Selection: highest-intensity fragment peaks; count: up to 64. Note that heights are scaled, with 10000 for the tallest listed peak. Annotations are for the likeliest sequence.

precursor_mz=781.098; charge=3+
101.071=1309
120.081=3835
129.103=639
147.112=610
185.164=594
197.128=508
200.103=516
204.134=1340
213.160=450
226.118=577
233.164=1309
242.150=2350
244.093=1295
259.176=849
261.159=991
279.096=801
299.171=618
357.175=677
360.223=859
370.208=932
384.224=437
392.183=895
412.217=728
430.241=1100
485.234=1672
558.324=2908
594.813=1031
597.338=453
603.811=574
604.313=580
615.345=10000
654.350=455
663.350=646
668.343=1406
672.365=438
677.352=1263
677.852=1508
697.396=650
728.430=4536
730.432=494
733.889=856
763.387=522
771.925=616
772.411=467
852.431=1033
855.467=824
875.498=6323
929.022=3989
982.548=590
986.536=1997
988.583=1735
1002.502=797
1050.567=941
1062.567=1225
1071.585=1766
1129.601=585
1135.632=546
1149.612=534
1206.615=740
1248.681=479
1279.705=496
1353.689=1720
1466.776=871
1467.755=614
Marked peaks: 101.071 a2, 120.081 immonium F, 129.103 y1-H2O, 147.112 y1, 204.134 y2, 233.164 internal FI-CO, 242.150 b3, 244.093 internal QD, 261.159 internal FI, 299.171 y7-H2O++, 357.175 internal LQD, 360.223 y4, 370.208 b4, 412.217 internal PTGVG, 485.234 b5, 558.324 y6, 594.813 b12-H2O++, 597.338 y7-H2O, 603.811 b12++, 604.313 b12++ M+1, 615.345 y7, 668.343 b13-H2O++, 677.352 b13++, 677.852 b13++ M+1, 728.430 y8, 733.889 b14++, 852.431 b8, 875.498 y9, 929.022 y18++, 986.536 y19++, 988.583 y10, 1050.567 y20++, 1062.567 b10, 1206.615 b12, 1279.705 y13, 1353.689 b13, 1466.776 b14
Ranked matches:
* AGLQDPNRPIGSFIFLGPTGVGK 99%
Modified residues: none
Elemental formula: C107H169N29O30
Theoretical neutral mass: 2340.2590 Da
Intensity explained: 79%
Bond coverage: 14 of 22
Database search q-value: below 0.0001
Observed mass: 2340.272 Da
Order not fixed by the main ion series: A1-L3, P6-R8, P9-I10, G11-S12, P18-T19, G20-V21

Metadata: Digestion protease: trypsin. Instrument: Orbitrap Exploris 480, HCD.